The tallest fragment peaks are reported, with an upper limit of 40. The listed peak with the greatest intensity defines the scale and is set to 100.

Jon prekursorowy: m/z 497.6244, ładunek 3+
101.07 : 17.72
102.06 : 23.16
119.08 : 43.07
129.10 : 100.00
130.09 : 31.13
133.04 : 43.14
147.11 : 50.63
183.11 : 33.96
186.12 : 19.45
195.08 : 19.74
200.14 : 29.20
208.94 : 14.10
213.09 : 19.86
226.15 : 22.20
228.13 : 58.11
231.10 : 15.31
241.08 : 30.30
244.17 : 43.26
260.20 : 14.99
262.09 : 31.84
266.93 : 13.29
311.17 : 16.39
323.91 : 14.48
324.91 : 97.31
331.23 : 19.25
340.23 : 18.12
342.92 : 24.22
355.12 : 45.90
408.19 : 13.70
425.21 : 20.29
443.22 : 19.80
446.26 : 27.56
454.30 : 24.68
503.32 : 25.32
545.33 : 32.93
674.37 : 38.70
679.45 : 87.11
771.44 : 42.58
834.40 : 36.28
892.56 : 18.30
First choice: EENLLNVPKPLPK
Confidence in the match: confident
Alternatives: n/a
Modified residues: none; Chemical formula: C68H115N17O20; Share of listed intensity explained: 43%; Backbone bonds with an ion: 6 of 12; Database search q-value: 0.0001; From protein: CREB-regulated transcription coactivator 3 (Crtc3, Q91X84); Location: 214-226; Taxon: Mus musculus; Precursor neutral mass: 1489.851 Da; Order not shown by the fragments: E1-L4, N6-V7, P8-K9, P10-L11
Peak identities:
129.10: y1-H2O
679.45: y6
147.11: y1
355.12: b3-H2O
244.17: y2
130.09: y1-NH3
241.08: b2-H2O
503.32: y9^2
454.30: y4
102.06: a1
226.15: y2-H2O
892.56: y8
340.23: y6^2
311.17: internal-NVP
231.10: a2
Probable second peptide in the scan: QVQSLTC(+57.02)EVDALK/3 at m/z 497.59, with b2 228.13, y2 260.20, y3 331.23, b4 443.22, y4 446.26, y5 545.33, y6 674.37, y7 834.40

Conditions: Material from Mus musculus was analysed. Experimental condition: strain: mHippoE-2; material: hippocampal cell line lysate; extract: RNA pulldown, streptavidin-agarose, biotin elution. The protein sample was treated with trypsin for digestion. What were the spectra measured on? Q Exactive HF.